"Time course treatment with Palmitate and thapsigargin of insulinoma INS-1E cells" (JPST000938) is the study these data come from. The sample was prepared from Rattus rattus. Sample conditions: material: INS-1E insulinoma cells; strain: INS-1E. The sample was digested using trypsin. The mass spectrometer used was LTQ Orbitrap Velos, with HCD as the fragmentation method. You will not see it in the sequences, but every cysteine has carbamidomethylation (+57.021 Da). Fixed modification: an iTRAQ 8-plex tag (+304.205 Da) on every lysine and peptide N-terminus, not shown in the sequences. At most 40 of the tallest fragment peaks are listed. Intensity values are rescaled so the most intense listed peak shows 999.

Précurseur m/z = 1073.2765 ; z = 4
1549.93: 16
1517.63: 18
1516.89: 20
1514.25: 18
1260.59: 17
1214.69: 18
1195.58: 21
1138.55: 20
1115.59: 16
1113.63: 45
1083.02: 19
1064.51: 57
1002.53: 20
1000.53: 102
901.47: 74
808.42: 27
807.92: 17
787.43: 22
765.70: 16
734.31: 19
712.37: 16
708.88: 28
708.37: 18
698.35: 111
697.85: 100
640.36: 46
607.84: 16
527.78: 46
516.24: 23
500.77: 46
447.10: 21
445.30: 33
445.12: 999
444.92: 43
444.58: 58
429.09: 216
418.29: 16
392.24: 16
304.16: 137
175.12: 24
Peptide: STFFNVLTNSQASAENFPFCTIDPNESRVPVPDER [probable]
Modified residues: only the fixed ones
Formula: C181[13C]7H285N50[15N]O62S
Calculated mass: 4289.0642 Da
Explained intensity: 33%
Backbone bonds with an ion: 14 of 34
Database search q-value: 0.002
Precursor neutral mass: 4289.077 Da
Order not shown by the fragments: T2-F3, N9-F17, P18-D23, P24-E26, S27-V29, P30-V31, P32-D33
Peak annotations:
175.12: y1
304.16: y2
516.24: y4
712.37: y6
527.78: y9^2+
697.85: y12^2+
1064.51: y18^2+
392.24: b1
640.36: b3
787.43: b4
901.47: b5
1000.53: b6
1113.63: b7
1214.69: b8
734.31: internal-PFCTID
698.35: y12^2+ 13C